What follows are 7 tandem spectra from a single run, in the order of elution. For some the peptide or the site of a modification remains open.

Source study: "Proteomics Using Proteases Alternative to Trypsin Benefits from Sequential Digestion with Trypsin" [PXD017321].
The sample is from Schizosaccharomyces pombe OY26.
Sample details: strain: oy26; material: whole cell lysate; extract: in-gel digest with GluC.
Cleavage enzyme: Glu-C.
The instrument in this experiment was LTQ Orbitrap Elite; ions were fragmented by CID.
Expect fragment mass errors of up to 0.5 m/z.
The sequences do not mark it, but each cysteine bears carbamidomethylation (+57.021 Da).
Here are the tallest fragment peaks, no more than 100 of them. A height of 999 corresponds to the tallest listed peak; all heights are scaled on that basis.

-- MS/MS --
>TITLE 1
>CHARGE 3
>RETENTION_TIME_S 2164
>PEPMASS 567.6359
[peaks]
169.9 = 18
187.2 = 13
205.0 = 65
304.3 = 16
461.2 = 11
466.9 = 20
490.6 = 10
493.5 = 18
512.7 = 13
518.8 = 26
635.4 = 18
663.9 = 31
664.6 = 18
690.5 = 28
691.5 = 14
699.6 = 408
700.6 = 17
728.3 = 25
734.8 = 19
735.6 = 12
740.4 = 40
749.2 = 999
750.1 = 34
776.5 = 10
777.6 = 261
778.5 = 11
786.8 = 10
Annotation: {"205.0": "y(2) +GE", "699.6": "y(13)²⁺", "749.2": "b(14)²⁺", "777.6": "b(15)²⁺ +G", "518.8": "b(15)³⁺"}
Peptide: QSSKRKEVANSLPAGE
Match confidence: 90%
Elemental formula: C70H121N23O26
Protein match: Protein transport protein sec1 (sec1, O94590)
Residues: 459-474
Precursor neutral mass: 1699.886 Da
Stretches of unproven order: Q1-S3, K4-A14

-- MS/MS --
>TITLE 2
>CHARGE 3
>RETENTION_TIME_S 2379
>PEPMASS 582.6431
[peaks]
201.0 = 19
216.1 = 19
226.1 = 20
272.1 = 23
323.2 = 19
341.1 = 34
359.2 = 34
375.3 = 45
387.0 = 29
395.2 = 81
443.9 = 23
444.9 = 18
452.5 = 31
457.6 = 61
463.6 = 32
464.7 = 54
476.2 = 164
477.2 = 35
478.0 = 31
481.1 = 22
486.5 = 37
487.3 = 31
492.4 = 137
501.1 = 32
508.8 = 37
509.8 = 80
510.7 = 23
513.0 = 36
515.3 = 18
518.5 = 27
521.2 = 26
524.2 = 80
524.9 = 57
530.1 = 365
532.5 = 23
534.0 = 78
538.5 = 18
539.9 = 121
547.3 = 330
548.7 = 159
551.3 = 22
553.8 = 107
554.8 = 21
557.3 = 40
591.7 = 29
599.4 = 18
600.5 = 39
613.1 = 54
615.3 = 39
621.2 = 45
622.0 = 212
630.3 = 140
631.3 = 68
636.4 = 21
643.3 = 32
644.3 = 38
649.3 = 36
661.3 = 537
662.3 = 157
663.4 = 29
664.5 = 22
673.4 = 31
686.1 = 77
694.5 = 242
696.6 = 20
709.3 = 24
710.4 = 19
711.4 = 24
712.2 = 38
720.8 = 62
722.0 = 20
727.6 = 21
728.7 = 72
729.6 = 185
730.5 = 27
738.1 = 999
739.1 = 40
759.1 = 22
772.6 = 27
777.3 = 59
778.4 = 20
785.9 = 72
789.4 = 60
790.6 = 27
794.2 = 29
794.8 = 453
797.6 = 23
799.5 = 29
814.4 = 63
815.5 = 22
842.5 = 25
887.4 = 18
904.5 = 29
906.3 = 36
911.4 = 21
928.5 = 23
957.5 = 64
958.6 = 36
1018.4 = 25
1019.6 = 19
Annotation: {"375.3": "y(3) +ARE", "476.2": "y(4) +T", "547.3": "y(5) +A", "661.3": "y(6) +N", "789.4": "y(7) +K", "395.2": "y(7)²⁺", "904.5": "y(8) +D", "1018.4": "y(9) +N", "509.8": "y(9)²⁺", "630.3": "y(11)²⁺ +QL", "694.5": "y(12)²⁺ +K", "738.1": "y(13)²⁺ +S", "492.4": "y(13)³⁺", "794.8": "y(14)²⁺ +I", "530.1": "y(14)³⁺", "553.8": "y(15)³⁺ +A", "272.1": "b(3) +SAI", "359.2": "b(4) +S", "615.3": "b(6) +KQ", "842.5": "b(8) +LN", "957.5": "b(9) +D", "643.3": "y(6)-H2O", "644.3": "y(6)-NH3", "711.4": "b(7)-NH3", "477.2": "y(4) 13C", "662.3": "y(6) 13C", "958.6": "b(9) 13C", "1019.6": "y(9) 13C"}
Peptide: SAISKQLNDKNATARE
Match confidence: 99%
Elemental formula: C71H124N24O27
Protein match: Elongation factor 3 (tef3, O94489)
Residues: 55-70
Precursor neutral mass: 1744.907 Da
Stretches of unproven order: A14-E16

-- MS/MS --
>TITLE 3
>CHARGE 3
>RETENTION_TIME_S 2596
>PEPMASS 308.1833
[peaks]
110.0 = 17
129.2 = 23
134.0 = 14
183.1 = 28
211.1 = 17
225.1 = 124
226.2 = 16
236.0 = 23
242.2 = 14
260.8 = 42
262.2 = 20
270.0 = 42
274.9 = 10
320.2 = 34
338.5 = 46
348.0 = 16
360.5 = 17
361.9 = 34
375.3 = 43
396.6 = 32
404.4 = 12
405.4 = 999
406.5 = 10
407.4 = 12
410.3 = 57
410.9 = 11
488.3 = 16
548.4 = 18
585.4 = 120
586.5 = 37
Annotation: {"262.2": "y(2) +KD", "375.3": "y(3) +I", "488.3": "y(4) +L", "585.4": "y(5) +P", "361.9": "y(6)²⁺ +H", "405.4": "y(7)²⁺ +S", "183.1": "b(2)-H2O", "320.2": "b(3)-H2O", "586.5": "y(5) 13C"}
Peptide: LSHPLIKD
Match confidence: 99%
Elemental formula: C42H71N11O12
Protein match: Spermidine synthase (SPBC12C2.07c, Q09741)
Residues: 6-13
Precursor neutral mass: 921.528 Da
Stretches of unproven order: K7-D8

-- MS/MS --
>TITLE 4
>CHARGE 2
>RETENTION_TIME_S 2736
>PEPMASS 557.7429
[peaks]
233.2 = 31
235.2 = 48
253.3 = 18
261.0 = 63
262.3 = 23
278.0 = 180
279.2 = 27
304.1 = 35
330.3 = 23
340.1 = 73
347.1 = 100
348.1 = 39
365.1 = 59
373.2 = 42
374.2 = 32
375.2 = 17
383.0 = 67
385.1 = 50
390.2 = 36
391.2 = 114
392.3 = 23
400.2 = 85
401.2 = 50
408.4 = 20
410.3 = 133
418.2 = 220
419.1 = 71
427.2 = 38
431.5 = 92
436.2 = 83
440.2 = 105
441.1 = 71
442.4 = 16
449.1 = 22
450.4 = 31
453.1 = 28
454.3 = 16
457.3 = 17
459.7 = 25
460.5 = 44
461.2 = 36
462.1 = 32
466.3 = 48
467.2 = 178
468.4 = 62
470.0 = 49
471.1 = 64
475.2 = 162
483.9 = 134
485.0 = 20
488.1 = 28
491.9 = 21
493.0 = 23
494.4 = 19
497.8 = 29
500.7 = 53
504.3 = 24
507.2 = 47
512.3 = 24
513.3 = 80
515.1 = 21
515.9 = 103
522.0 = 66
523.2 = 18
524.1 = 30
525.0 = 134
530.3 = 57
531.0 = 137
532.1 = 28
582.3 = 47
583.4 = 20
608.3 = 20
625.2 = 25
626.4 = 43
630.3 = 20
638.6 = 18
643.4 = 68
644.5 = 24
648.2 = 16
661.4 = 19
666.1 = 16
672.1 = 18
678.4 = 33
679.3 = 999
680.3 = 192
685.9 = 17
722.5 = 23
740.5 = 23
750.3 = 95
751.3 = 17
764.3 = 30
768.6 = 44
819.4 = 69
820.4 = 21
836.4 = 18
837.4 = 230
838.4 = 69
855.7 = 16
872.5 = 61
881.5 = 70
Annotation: {"304.1": "y(2) +RE", "467.2": "y(3) +Y", "582.3": "y(4) +N[+0.9840]", "679.3": "y(5) +P", "750.3": "y(6) +A", "837.4": "y(7) +S", "278.0": "b(2) +YN", "365.1": "b(3) +S", "436.2": "b(4) +A", "648.2": "b(6) +PN[+0.9840]", "819.4": "y(7)-H2O", "410.3": "y(7)-H2O²⁺", "261.0": "b(2)-NH3", "347.1": "b(3)-H2O", "418.2": "b(4)-H2O", "630.3": "b(6)-H2O", "468.4": "y(3) 13C", "583.4": "y(4) 13C", "680.3": "y(5) 13C", "751.3": "y(6) 13C", "838.4": "y(7) 13C"}
Peptide: YNSAPN[+0.9840]YRE
Match confidence: 99%
Elemental formula: C48H67N13O18
Protein match: Probable ketol-acid reductoisomerase, mitochondrial (ilv5, P78827)
Residues: 365-373
Precursor neutral mass: 1113.471 Da
Stretches of unproven order: Y1-N2, R8-E9

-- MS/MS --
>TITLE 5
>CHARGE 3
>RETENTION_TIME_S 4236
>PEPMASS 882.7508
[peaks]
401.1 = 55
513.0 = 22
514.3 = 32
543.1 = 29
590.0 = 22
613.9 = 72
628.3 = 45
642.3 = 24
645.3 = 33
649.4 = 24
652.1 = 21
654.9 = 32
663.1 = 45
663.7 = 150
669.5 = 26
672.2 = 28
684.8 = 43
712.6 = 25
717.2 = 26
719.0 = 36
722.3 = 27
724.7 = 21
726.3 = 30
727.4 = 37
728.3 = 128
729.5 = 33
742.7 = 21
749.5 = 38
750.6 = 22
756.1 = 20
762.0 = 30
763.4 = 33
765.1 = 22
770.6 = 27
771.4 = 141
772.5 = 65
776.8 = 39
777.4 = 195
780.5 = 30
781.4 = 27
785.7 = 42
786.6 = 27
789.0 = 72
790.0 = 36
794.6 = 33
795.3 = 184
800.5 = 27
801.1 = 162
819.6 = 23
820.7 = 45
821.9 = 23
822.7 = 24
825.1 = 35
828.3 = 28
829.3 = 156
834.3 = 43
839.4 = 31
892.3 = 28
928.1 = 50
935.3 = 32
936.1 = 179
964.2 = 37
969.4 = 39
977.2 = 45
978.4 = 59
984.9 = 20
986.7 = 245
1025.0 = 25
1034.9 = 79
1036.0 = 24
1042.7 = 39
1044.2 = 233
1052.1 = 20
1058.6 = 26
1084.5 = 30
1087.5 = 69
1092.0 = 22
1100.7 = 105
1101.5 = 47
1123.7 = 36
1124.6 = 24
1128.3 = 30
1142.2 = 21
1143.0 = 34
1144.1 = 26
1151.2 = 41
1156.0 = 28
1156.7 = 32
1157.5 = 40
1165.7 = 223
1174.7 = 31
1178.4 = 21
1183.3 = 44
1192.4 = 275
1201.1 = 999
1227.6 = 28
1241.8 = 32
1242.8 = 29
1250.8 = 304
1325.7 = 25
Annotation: {"1192.4": "y(11)", "401.1": "b(4)", "514.3": "b(5) +L", "642.3": "b(6) +K", "770.6": "b(7) +K", "1084.5": "b(10) +QAD", "1325.7": "b(13) +AAV", "663.7": "b(13)²⁺", "771.4": "b(15)²⁺ +ES", "829.3": "b(16)²⁺ +D", "936.1": "b(18)²⁺ +VN[+0.9840]", "986.7": "b(19)²⁺ +T", "1100.7": "b(21)²⁺ +NN", "777.4": "b(22)³⁺ +E", "801.1": "b(23)³⁺ +A", "728.3": "b(14)²⁺ or b(21)-H2O³⁺"}
Peptide: PSTDLKKQADAAVESDVN[+0.9840]TNNEAVE
Match confidence: 45%
Other candidates: PSTDLKKQADAAVESDVNTNN[+0.9840]EAVE, probability 25%; PSTDLKKQADAAVESDVNTN[+0.9840]NEAVE, probability 15%
Protein match: Polyadenylate-binding protein, cytoplasmic and nuclear (pab1, P31209)
Residues: 2-26
Precursor neutral mass: 2645.231 Da

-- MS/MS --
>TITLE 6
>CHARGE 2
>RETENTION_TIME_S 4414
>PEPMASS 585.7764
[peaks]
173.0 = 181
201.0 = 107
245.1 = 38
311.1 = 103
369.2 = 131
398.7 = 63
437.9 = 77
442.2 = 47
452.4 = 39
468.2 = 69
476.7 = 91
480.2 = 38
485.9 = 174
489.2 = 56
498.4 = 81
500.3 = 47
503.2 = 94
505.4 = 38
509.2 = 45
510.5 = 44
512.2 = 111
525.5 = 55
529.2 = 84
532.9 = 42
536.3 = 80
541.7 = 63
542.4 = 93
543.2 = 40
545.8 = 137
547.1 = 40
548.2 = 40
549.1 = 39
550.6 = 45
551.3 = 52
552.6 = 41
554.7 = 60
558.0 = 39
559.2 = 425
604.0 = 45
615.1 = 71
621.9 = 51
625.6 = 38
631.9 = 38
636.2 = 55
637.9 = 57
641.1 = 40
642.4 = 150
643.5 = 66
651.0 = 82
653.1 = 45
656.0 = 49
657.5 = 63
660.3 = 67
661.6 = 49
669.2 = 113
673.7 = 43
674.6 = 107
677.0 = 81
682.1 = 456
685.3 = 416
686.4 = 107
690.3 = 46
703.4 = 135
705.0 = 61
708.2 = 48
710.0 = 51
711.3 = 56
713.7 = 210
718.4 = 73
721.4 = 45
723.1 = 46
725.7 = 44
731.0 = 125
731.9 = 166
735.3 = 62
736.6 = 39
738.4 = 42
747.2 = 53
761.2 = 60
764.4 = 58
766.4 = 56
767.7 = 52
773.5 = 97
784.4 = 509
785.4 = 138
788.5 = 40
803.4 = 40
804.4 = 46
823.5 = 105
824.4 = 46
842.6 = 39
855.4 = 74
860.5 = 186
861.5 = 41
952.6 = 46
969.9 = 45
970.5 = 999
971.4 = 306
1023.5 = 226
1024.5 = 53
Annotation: {"311.1": "y(2) +YE", "529.2": "y(4) +MS", "685.3": "y(5) +R", "784.4": "y(6) +V", "855.4": "y(7) +A", "970.5": "y(8) +N[+0.9840]", "485.9": "y(8)²⁺", "542.4": "y(9)²⁺ +L", "201.0": "b(2) +SL", "642.4": "b(6)", "773.5": "b(7) +M", "860.5": "b(8) +S", "1023.5": "b(9) +Y", "766.4": "y(6)-H2O", "476.7": "y(8)-H2O²⁺", "369.2": "b(4)-H2O", "468.2": "b(5)-H2O", "173.0": "a(2)", "512.2": "y(4)-NH3 or b(9)²⁺", "643.5": "b(6) 13C", "686.4": "y(5) 13C", "785.4": "y(6) 13C", "861.5": "b(8) 13C", "971.4": "y(8) 13C", "1024.5": "b(9) 13C"}
Peptide: SLN[+0.9840]AVRMSYE
Match confidence: 99%
Elemental formula: C49H79N13O18S
Protein match: Enolase 1-1 (eno101, P40370)
Residues: 355-364
Precursor neutral mass: 1169.538 Da
Stretches of unproven order: none

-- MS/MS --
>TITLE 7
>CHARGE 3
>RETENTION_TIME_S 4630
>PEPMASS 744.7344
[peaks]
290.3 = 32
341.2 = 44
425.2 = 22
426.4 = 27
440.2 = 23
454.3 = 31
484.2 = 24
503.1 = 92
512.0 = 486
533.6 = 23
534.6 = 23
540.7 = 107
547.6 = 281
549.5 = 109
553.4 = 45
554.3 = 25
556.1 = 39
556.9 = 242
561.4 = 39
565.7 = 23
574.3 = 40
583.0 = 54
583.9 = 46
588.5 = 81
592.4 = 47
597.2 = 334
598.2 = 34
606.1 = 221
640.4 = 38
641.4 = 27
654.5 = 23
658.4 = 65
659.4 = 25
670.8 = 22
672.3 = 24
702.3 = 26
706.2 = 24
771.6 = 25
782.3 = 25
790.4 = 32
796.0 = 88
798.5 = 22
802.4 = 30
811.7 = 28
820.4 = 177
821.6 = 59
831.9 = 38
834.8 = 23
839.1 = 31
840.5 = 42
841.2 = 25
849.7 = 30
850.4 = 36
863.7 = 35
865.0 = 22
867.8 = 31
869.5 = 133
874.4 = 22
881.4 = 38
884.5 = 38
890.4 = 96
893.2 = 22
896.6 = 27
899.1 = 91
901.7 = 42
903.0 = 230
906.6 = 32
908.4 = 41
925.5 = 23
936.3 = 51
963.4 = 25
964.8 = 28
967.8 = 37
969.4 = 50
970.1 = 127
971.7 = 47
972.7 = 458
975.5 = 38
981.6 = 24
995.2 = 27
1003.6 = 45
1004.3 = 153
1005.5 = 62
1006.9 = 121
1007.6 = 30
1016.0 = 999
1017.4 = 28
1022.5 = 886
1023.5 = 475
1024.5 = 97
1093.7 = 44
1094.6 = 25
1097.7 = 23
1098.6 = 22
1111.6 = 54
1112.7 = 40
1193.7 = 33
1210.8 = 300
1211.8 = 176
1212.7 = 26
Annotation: {"290.3": "y(3) +SPS", "925.5": "y(9)", "1022.5": "y(10) +P", "512.0": "y(10)²⁺", "890.4": "y(17)²⁺", "341.2": "b(3) +LIN", "454.3": "b(4) +I", "553.4": "b(5) +V", "896.6": "b(8) +TNK", "1111.6": "b(10) +NT", "1210.8": "b(11) +V", "606.1": "b(11)²⁺", "1016.0": "b(19)²⁺", "820.4": "y(8)-H2O", "547.6": "b(10)-H2O²⁺", "597.2": "b(11)-H2O²⁺", "821.6": "y(8)-H2O 13C", "1023.5": "y(10) 13C", "1112.7": "b(10) 13C", "1211.8": "b(11) 13C"}
Peptide: LINIVTNKNTVPSDKSAFSPS
Match confidence: 99%
Elemental formula: C98H162N26O33
Protein match: Probable serine hydroxymethyltransferase, cytosolic (SPAC24C9.12c, O13972)
Residues: 364-384
Precursor neutral mass: 2231.181 Da
Stretches of unproven order: L1-N3, T6-K8, N9-T10, S13-F18, P20-S21